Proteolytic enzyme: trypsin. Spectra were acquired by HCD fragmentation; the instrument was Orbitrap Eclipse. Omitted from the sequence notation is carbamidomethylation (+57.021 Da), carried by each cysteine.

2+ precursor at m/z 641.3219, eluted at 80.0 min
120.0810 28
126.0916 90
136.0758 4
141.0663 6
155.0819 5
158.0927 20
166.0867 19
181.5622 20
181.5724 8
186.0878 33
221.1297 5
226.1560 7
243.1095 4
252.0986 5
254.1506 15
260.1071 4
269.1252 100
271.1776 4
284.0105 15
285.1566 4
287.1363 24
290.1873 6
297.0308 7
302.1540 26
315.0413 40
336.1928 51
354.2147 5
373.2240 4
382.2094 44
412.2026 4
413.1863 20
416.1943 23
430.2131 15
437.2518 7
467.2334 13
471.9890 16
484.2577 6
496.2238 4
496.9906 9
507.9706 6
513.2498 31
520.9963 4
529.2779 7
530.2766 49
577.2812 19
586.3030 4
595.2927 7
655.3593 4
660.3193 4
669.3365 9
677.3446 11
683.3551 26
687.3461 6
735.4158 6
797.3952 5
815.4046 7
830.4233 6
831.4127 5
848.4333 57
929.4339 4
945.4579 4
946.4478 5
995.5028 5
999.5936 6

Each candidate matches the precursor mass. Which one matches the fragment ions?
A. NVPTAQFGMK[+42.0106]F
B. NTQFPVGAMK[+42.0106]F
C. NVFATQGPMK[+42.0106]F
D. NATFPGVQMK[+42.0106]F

NATFPGVQMK[+42.0106]F, choice D.

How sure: 0.99
Assigned peaks:
* 166.0867 = y1
* 336.1928 = y2
* 467.2334 = y3
* 595.2927 = y4
* 848.4333 = y7
* 995.5028 = y8
* 186.0878 = b2
* 287.1363 = b3
* 687.3461 = b7
* 815.4046 = b8
* 946.4478 = b9
* 577.2812 = y4-18
* 831.4127 = y7-17
* 269.1252 = b3-18
* 416.1943 = b4-18
* 513.2498 = b5-18
* 669.3365 = b7-18
* 797.3952 = b8-18
* 158.0927 = a2
* 155.0819 = PG internal
* 254.1506 = PGV internal
* 260.1071 = QM internal
* 285.1566 = GVQ internal
* 302.1540 = MK[+42.0106] internal
* 382.2094 = PGVQ internal
* 430.2131 = QMK[+42.0106] internal
* 529.2779 = VQMK[+42.0106] internal
* 683.3551 = PGVQMK[+42.0106] internal
* 120.0810 = imm(F)
* 126.0916 = imm(K(ac)-17)